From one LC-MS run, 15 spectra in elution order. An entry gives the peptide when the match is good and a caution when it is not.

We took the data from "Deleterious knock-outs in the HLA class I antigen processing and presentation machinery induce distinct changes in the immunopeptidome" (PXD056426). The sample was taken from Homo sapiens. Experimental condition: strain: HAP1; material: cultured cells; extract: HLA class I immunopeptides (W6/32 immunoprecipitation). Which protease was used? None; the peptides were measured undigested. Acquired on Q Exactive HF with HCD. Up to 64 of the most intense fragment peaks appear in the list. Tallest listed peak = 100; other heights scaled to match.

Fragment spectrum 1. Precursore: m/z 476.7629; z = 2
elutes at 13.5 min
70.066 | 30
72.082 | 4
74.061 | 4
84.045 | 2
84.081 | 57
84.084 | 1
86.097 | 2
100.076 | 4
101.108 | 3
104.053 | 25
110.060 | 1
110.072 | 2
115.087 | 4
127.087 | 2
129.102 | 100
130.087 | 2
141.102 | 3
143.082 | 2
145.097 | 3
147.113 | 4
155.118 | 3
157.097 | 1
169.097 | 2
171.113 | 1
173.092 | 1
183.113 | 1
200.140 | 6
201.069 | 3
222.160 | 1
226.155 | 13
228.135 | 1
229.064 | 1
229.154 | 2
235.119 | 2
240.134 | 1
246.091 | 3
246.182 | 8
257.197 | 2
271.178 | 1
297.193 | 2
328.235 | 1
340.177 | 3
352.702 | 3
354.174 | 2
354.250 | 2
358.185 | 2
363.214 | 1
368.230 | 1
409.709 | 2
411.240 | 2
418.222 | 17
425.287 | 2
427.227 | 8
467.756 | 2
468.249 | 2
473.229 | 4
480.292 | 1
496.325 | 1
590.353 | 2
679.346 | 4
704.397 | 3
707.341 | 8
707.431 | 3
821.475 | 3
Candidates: {"MNARPHKV": "75%", "another sequence or form": "25%"}
Peaks accounted for: {"246.182": "y2", "480.292": "y4", "707.431": "y6", "821.475": "y7", "411.240": "y7^2", "246.091": "b2", "473.229": "b4", "707.341": "b6", "354.174": "b6^2", "418.222": "b7^2", "100.076": "y1-H2O", "229.154": "y2-NH3", "229.064": "b2-NH3", "409.709": "b7-NH3^2", "679.346": "a6", "467.756": "precursor-H2O^2", "468.249": "precursor-NH3^2", "363.214": "int(PHK)", "70.066": "imm. P", "72.082": "imm. V", "84.081": "imm. K-NH3", "101.108": "imm. K", "104.053": "imm. M", "110.072": "imm. H"}

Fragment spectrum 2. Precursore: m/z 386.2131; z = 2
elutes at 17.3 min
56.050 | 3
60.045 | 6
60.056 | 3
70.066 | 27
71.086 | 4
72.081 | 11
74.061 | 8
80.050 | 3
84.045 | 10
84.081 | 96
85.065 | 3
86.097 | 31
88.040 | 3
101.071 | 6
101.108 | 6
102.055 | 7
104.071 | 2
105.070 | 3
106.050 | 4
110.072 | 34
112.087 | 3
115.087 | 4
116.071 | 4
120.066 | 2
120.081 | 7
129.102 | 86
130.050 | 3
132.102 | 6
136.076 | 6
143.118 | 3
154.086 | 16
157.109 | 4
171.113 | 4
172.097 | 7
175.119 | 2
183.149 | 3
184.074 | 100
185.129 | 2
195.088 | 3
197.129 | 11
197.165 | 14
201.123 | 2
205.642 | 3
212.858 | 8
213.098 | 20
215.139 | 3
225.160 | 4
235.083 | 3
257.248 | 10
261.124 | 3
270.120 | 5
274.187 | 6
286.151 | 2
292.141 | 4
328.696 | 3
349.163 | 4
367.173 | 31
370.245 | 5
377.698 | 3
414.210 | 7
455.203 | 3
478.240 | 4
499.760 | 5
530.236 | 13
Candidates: unidentified

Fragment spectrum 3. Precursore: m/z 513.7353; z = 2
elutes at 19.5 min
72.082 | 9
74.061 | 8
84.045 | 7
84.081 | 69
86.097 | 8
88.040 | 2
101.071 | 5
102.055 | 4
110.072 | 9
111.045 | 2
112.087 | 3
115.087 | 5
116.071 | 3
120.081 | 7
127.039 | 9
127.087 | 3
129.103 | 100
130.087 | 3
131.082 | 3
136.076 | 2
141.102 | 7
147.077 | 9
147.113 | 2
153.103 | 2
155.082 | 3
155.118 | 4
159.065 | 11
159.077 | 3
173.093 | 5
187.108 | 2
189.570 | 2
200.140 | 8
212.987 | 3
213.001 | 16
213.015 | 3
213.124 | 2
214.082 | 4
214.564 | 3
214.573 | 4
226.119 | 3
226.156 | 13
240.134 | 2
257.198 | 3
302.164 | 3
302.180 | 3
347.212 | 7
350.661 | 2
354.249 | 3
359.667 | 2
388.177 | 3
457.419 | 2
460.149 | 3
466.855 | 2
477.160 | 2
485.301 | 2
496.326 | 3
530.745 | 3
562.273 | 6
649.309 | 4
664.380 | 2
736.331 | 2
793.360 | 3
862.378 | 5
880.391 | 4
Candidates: no reliable match

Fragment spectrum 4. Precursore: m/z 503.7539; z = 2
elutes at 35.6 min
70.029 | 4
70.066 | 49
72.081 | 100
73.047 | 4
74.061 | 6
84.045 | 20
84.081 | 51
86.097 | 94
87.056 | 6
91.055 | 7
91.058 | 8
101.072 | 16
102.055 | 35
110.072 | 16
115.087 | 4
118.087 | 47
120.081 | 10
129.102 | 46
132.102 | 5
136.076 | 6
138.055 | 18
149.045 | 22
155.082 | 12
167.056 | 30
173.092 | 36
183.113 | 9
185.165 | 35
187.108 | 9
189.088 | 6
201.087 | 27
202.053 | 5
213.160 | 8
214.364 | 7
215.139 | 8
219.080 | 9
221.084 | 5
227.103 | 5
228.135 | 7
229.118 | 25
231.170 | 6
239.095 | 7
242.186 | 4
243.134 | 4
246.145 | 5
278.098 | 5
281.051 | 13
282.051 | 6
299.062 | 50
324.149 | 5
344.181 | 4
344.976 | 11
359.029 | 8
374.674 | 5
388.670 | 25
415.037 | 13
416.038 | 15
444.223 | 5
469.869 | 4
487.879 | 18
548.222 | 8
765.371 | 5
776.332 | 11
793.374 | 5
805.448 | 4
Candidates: no peptide assigned

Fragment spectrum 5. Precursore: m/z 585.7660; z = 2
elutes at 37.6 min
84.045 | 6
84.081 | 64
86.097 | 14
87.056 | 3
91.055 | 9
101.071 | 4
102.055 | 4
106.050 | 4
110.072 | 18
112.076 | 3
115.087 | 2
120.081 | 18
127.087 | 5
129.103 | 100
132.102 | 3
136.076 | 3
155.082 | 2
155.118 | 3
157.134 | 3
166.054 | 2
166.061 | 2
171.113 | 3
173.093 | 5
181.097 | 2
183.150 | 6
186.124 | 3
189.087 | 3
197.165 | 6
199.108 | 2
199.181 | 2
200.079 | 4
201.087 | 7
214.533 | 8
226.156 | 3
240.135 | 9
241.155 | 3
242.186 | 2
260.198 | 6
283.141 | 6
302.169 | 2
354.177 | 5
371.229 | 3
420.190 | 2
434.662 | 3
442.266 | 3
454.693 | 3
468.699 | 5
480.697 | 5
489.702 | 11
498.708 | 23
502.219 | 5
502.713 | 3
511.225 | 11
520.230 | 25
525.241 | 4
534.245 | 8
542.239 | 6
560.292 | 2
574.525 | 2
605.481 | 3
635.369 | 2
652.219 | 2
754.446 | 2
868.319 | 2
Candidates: no peptide assigned

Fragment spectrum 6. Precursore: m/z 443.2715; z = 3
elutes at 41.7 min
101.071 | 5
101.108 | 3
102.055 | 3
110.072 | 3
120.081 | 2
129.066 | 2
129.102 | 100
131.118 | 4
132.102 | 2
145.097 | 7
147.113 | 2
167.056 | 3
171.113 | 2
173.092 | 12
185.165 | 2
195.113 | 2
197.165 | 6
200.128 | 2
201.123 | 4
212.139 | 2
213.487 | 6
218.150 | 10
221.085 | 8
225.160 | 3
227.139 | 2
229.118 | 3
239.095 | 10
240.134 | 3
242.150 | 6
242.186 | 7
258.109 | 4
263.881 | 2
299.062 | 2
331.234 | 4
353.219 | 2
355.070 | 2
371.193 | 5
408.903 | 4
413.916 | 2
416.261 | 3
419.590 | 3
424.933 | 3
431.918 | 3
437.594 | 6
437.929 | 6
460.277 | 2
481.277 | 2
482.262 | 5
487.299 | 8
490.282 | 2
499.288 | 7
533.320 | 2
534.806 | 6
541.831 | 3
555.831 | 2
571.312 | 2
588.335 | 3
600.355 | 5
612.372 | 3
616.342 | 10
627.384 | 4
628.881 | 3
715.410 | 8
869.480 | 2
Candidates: {"KLQEKIQELKA": "99%"}
Intensity explained: 27% | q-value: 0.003 | Stretches of unproven order: Q3-E4, K10-A11
Peaks accounted for: {"218.150": "y2", "331.234": "y3", "460.277": "y4", "588.335": "y5", "600.355": "y10^2", "242.186": "b2", "499.288": "b4", "627.384": "b5", "555.831": "b9^2", "201.123": "y2-NH3", "571.312": "y5-NH3", "534.806": "y9-H2O^2", "225.160": "b2-NH3", "353.219": "b3-NH3", "481.277": "b4-H2O", "482.262": "b4-NH3", "490.282": "b8-H2O^2", "101.108": "a1", "437.594": "precursor-NH3^3", "371.193": "int(LQE)", "101.071": "imm. Q", "102.055": "imm. E", "437.929": "precursor-NH3^3 13C"}

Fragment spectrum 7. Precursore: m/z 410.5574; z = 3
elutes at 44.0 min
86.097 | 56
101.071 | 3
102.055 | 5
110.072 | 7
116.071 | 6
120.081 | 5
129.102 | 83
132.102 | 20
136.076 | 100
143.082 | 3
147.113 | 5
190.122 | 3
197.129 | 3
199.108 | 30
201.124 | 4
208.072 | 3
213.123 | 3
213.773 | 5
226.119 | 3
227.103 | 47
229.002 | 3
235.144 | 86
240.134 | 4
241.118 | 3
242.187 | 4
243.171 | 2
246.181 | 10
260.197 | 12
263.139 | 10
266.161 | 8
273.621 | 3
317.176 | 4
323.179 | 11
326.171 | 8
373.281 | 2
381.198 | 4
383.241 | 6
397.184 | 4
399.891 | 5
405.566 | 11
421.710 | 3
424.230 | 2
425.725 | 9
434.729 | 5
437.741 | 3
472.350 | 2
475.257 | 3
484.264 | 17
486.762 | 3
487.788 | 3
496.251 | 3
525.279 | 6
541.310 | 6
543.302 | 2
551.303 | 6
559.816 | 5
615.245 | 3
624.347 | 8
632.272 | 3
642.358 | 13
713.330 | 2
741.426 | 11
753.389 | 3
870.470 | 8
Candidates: {"YVPEVTGTHKV": "99%"}
Intensity explained: 56% | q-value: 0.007 | Stretches of unproven order: Y1-V2, G7-T8, K10-V11
Peaks accounted for: {"246.181": "y2", "383.241": "y3", "541.310": "y5", "642.358": "y6", "741.426": "y7", "870.470": "y8", "484.264": "y9^2", "323.179": "y9^3", "263.139": "b2", "624.347": "y6-H2O", "475.257": "y9-H2O^2", "235.144": "a2", "197.129": "int(VP)", "199.108": "int(PE-CO)", "201.124": "int(VT)", "227.103": "int(PE)", "266.161": "int(HK)", "326.171": "int(VPE)", "397.184": "int(TGTH)", "424.230": "int(GTHK)", "102.055": "imm. E", "110.072": "imm. H", "136.076": "imm. Y"}

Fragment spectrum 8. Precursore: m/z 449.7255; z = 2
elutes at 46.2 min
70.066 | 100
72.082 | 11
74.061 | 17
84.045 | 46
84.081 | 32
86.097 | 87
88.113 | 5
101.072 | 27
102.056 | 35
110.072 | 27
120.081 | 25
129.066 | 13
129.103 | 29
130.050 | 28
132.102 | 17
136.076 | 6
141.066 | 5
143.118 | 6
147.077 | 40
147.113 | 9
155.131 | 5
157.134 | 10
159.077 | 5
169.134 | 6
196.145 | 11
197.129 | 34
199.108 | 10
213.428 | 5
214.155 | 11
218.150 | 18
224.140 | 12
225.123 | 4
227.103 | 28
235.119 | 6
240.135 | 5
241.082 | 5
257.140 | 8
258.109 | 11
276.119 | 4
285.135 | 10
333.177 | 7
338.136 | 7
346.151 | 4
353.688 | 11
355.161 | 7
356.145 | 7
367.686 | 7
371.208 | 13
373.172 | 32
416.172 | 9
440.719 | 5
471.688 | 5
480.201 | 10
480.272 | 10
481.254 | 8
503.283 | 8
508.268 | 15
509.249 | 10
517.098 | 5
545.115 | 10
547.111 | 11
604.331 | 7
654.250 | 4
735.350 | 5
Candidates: not identified

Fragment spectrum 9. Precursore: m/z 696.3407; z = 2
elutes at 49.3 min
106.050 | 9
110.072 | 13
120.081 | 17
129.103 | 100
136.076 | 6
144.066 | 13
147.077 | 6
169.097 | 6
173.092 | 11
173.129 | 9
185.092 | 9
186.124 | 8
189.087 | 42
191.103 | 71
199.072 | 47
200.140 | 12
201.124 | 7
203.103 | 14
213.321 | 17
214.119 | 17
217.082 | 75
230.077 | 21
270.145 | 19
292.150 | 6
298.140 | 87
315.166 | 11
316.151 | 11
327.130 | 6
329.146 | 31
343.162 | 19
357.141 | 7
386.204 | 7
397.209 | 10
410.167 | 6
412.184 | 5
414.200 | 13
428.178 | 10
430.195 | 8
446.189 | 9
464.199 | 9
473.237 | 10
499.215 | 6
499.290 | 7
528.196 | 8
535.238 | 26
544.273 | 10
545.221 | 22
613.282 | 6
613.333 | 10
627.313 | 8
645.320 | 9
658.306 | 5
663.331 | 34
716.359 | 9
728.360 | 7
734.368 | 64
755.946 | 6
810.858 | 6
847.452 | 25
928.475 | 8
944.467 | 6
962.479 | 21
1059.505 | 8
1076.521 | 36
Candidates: unknown

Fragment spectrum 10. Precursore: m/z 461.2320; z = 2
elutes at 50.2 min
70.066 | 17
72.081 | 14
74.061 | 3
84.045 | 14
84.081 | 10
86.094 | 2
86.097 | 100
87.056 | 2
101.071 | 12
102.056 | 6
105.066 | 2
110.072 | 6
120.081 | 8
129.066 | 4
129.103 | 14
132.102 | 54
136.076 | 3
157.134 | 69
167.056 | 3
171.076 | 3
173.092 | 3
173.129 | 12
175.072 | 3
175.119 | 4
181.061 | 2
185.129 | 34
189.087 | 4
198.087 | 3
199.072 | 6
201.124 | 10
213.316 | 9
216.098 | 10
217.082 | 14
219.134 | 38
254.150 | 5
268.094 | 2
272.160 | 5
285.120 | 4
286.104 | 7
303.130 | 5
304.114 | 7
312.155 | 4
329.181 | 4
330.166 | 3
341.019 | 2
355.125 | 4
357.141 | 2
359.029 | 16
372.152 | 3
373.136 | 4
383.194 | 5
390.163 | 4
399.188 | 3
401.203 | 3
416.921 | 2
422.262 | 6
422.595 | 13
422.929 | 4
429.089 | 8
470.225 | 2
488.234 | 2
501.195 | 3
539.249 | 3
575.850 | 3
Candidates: {"ALSESSQSL": "95%"}
Intensity explained: 68% | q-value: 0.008 | Stretches of unproven order: A1-L2, S6-Q7
Peaks accounted for: {"132.102": "y1", "219.134": "y2", "185.129": "b2", "272.160": "b3", "401.203": "b4", "488.234": "b5", "201.124": "y2-H2O", "329.181": "y3-H2O", "330.166": "y3-NH3", "254.150": "b3-H2O", "383.194": "b4-H2O", "470.225": "b5-H2O", "157.134": "a2", "175.072": "int(SS)", "189.087": "int(SE-CO)", "198.087": "int(SQ-H2O)", "199.072": "int(SE-H2O)", "216.098": "int(SQ)", "217.082": "int(SE)", "285.120": "int(SSQ-H2O)", "286.104": "int(SES-H2O)", "303.130": "int(SSQ)", "304.114": "int(SES)", "390.163": "int(SSQS)", "84.045": "imm. E-H2O", "86.097": "imm. L/I", "101.071": "imm. Q", "102.056": "imm. E"}

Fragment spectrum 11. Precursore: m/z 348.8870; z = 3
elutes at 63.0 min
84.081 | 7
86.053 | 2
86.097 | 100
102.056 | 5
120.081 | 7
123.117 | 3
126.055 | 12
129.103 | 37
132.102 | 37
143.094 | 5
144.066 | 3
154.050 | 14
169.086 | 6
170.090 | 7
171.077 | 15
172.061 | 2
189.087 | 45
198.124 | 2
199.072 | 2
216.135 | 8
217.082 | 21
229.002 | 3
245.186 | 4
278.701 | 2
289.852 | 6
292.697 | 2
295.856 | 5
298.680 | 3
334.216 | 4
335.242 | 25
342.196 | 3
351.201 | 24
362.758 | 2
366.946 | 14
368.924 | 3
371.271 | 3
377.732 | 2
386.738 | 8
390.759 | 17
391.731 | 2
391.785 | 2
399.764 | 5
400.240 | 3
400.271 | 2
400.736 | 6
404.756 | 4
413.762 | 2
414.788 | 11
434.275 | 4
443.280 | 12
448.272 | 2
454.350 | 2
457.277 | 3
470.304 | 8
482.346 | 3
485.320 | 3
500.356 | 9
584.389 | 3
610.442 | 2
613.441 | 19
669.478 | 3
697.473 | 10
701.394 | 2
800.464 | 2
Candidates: {"KISRLLDSL": "40%", "KSGGTQLKLI": "20%", "another sequence or form": "40%"}
Peaks accounted for (top candidate): {"132.102": "y1", "485.320": "b4", "413.762": "b7^2", "457.277": "b8^2", "404.756": "b7-H2O^2", "448.272": "b8-H2O^2", "84.081": "imm. K-NH3", "86.097": "imm. L/I"}

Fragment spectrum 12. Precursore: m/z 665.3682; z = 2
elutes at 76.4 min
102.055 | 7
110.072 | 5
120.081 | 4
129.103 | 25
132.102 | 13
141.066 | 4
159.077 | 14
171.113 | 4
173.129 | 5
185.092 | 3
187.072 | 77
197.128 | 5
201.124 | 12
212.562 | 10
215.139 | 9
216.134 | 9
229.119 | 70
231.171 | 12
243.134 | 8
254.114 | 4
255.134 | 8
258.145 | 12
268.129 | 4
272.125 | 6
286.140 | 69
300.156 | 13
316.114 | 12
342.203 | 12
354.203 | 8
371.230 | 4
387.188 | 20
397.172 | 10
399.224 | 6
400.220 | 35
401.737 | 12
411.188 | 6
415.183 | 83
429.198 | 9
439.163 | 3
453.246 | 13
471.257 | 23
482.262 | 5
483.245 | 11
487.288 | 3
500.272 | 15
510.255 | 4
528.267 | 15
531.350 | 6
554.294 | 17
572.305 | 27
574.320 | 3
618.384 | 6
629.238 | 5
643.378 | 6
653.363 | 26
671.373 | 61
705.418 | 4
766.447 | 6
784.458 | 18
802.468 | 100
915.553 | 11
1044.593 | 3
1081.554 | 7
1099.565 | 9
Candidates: {"GEVEIPSSKATVL": "99%"}
Intensity explained: 73% | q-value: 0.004 | Stretches of unproven order: G1-E2, K9-T11
Peaks accounted for: {"132.102": "y1", "231.171": "y2", "531.350": "y5", "618.384": "y6", "705.418": "y7", "802.468": "y8", "401.737": "y8^2", "915.553": "y9", "1044.593": "y10", "187.072": "b2", "286.140": "b3", "415.183": "b4", "528.267": "b5", "1099.565": "b11", "784.458": "y8-H2O", "268.129": "b3-H2O", "397.172": "b4-H2O", "510.255": "b5-H2O", "1081.554": "b11-H2O", "159.077": "a2", "258.145": "a3", "387.188": "a4", "500.272": "a5", "173.129": "int(TV-CO)", "185.092": "int(PS)", "201.124": "int(TV)", "215.139": "int(EI-CO)", "216.134": "int(SK)", "229.119": "int(EV)", "243.134": "int(EI)", "254.114": "int(PSS-H2O)", "272.125": "int(PSS)", "342.203": "int(VEI)", "400.220": "int(PSSK)", "471.257": "int(PSSKA)", "572.305": "int(PSSKAT)", "102.055": "imm. E"}

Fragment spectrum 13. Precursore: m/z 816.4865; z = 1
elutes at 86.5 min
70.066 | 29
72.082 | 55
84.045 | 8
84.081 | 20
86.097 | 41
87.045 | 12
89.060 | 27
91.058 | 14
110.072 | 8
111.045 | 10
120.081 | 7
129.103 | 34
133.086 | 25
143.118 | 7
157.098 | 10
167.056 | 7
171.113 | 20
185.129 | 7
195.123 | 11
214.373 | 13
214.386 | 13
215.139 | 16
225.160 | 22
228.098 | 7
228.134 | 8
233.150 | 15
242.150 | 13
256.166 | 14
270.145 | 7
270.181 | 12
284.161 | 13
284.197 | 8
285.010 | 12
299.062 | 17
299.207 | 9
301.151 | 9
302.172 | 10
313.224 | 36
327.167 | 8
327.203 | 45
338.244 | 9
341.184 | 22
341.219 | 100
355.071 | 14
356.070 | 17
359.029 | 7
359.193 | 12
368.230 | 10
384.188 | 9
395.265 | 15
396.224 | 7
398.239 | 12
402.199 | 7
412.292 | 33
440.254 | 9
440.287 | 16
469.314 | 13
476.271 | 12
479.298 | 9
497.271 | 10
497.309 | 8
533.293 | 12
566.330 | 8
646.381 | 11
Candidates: {"VALGVGSTL": "95%"}
Intensity explained: 50% | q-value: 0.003 | Stretches of unproven order: V1-A2, T8-L9
Peaks accounted for: {"233.150": "y2", "476.271": "y5", "533.293": "y6", "646.381": "y7", "171.113": "b2", "284.197": "b3", "341.219": "b4", "440.287": "b5", "497.309": "b6", "215.139": "y2-H2O", "302.172": "y3-H2O", "359.193": "y4-H2O", "479.298": "b6-H2O", "566.330": "b7-H2O", "143.118": "a2", "313.224": "a4", "412.292": "a5", "469.314": "a6", "242.150": "int(ALG)", "270.181": "int(LGV)", "301.151": "int(GVGS)", "327.203": "int(LGVG)", "72.082": "imm. V", "86.097": "imm. L/I"}

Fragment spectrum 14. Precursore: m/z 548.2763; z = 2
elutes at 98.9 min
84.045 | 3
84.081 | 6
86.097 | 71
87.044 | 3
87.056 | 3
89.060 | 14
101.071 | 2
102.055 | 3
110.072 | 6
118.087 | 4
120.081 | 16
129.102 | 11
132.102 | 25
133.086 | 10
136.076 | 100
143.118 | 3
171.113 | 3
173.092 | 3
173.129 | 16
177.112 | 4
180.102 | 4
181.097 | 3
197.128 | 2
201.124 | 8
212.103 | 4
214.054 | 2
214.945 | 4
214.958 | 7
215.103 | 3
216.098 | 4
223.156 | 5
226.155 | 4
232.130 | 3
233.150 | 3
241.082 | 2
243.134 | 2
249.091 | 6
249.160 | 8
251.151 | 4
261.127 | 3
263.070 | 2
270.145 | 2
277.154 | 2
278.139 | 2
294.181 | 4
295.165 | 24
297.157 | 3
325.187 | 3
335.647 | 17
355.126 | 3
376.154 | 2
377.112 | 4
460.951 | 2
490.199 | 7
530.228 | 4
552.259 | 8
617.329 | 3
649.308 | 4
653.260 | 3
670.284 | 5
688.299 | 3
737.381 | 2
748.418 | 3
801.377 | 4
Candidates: {"LM(ox)DNPTLYL": "95%"}
Intensity explained: 52% | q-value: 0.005 | Stretches of unproven order: L1-M2, P5-T6
Peaks accounted for: {"132.102": "y1", "295.165": "y2", "261.127": "b2", "376.154": "b3", "490.199": "b4", "688.299": "b6", "801.377": "b7", "277.154": "y2-H2O", "197.128": "b2-CH4SO", "670.284": "b6-H2O", "737.381": "b7-CH4SO", "212.103": "int(NP)", "263.070": "int(M(ox)D)", "377.112": "int(M(ox)DN)", "86.097": "imm. L/I", "87.056": "imm. N", "136.076": "imm. Y"}

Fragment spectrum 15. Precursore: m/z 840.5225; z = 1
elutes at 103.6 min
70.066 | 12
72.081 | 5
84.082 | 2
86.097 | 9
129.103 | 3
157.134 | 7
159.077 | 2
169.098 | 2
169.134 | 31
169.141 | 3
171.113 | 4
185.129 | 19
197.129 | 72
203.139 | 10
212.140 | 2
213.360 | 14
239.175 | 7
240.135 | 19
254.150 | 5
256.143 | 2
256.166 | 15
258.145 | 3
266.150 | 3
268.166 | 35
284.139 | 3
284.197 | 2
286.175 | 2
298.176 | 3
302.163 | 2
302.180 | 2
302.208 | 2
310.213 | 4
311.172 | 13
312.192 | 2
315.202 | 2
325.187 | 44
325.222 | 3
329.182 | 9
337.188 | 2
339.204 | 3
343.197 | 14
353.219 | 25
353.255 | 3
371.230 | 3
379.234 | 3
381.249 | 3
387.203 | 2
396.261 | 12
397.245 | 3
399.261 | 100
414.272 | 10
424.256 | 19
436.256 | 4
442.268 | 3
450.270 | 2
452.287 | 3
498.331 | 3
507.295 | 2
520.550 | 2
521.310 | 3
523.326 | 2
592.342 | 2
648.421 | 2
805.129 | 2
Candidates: {"ALASVPVAL": "90%", "SVVGVPVAI": "5%"}
Intensity explained: 74% | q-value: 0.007 | Stretches of unproven order: A1-L2, A8-L9
Peaks accounted for (top candidate): {"203.139": "y2", "302.208": "y3", "399.261": "y4", "498.331": "y5", "185.129": "b2", "256.166": "b3", "343.197": "b4", "442.268": "b5", "284.197": "y3-H2O", "381.249": "y4-H2O", "325.187": "b4-H2O", "424.256": "b5-H2O", "521.310": "b6-H2O", "157.134": "a2", "315.202": "a4", "414.272": "a5", "159.077": "int(AS)", "169.134": "int(VP-CO)", "171.113": "int(VA)", "197.129": "int(VP)", "240.135": "int(ASV-H2O)", "258.145": "int(ASV)", "268.166": "int(PVA)", "371.230": "int(LASV)", "70.066": "imm. P", "72.081": "imm. V", "86.097": "imm. L/I"}